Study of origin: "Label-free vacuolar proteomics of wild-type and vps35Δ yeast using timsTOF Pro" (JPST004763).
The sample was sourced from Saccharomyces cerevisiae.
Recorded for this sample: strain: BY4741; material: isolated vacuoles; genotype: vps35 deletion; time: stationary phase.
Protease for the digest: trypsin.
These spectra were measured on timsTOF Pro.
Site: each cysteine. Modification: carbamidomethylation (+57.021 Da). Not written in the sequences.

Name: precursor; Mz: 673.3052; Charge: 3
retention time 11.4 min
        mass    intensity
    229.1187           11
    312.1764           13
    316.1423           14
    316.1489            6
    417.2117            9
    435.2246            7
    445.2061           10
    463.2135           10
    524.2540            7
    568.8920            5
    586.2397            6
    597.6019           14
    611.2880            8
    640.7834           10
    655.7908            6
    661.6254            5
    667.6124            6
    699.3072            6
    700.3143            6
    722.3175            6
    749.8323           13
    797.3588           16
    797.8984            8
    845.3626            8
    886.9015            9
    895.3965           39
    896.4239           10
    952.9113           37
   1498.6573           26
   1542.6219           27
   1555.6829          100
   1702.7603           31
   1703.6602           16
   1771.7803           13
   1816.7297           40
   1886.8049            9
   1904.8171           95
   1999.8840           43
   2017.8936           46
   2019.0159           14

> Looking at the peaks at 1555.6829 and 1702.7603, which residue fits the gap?
That is a gap of 147.0774, so it matches phenylalanine (F) (residue mass 147.0684).

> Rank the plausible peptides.
IDSFGTSNYHVGESPDHR - confident

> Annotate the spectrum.
229.12 → b2
312.18 → y2
316.15 → b3
435.22 → a4
445.21 → b4-18
463.21 → b4
524.25 → y4
611.29 → y5
655.79 → y11^2
699.31 → y12^2
722.32 → y6-18
749.83 → y13^2
797.36 → y7
845.36 → b16-17^2
895.40 → y16^2
896.42 → y8
952.91 → y17^2
1498.66 → y13
1555.68 → y14
1702.76 → y15
1771.78 → y16-18
1886.80 → y17-18
1904.82 → y17
2017.89 → p

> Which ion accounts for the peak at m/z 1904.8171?
The identity of the m/z 1904.8171 peak is y17: the last 17 residues (DSFGTSNYHVGESPDHR), charge 1+.

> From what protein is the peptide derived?
Low molecular weight phosphotyrosine protein phosphatase (LTP1, P40347), residues 44 to 61.

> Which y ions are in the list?
y2, y4, y5, y7, y8, y11, y12, y13, y14, y15, y16 and y17.